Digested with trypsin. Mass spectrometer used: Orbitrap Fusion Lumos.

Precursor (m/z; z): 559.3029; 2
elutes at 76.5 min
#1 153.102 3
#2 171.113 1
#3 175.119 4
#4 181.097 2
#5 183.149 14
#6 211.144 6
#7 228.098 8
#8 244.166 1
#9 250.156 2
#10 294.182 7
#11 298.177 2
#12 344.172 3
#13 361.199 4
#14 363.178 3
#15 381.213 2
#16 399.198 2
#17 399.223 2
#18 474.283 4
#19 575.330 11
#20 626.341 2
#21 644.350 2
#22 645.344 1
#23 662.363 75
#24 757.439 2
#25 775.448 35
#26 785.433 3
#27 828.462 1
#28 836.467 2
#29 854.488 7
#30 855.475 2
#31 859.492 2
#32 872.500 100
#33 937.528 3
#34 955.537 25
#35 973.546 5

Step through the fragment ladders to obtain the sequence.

Precursor neutral mass is 1116.591 Da (m/z 559.3029, charge state 2+).

Take water plus a proton (19.018) as the start and read the y series from the C-terminus:
y1 175.119: +156.101 = R
y2 361.199: +186.080 = W
y3 474.283: +113.084 = L/I
y4 575.330: +101.047 = T
y5 662.363: +87.033 = S
y6 775.448: +113.085 = L/I
y7 872.500: +97.052 = P
y8 973.546: +101.046 = T
End of the y ladder to MH+: 144.05 = tentatively G + S, order unknown

These steps get as far as [144.05 Da]TPLSTLWR, leaving the gaps open. Mass does not tell L from I, so L stands for either.

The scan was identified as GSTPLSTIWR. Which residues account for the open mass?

GS weighs 144.053, for the gap of 144.05.
Total: 1116.593 Da calculated, 1116.591 Da from the precursor.

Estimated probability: 99%
Marked peaks: y7 (872.500), y5 (662.363), y6 (775.448), y8-18 (955.537), PL-28 internal (183.149), y4 (575.330), b3-18 (228.098), y7-18 (854.488), PL internal (211.144), y8 (973.546), y1 (175.119), y3 (474.283), y2 (361.199), y2-17 (344.172), y7-17 (855.475), PLS internal (298.177), y5-18 (644.350), y6-18 (757.439), STPL internal (399.223)